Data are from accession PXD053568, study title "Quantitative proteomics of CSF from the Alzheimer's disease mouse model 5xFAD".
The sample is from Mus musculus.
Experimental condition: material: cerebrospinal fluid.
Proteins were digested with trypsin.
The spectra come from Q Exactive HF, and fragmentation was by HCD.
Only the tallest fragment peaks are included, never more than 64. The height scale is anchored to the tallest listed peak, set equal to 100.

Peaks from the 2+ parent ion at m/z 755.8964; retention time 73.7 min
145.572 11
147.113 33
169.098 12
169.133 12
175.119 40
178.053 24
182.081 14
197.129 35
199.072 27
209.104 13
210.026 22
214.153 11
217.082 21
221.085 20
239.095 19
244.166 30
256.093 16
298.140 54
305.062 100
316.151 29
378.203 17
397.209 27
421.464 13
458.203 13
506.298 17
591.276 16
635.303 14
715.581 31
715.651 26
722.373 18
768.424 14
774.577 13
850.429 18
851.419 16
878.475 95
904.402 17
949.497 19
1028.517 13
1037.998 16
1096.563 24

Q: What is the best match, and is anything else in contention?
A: ESVVFVQTDKPVY [99%]

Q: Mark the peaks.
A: y1 182.08; b2-H2O 199.07; b2 217.08; b3-H2O 298.14; b3 316.15; y3 378.20; b4-H2O 397.21; y4 506.30; y6 722.37; y7 850.43; y8 949.50; y9 1096.56

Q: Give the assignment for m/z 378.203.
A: The identity of the m/z 378.203 peak is y3: the last 3 residues (PVY), charge 1+.

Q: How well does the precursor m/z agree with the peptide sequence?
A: The calculated m/z comes out at 755.8930, for an error of +4.5 ppm.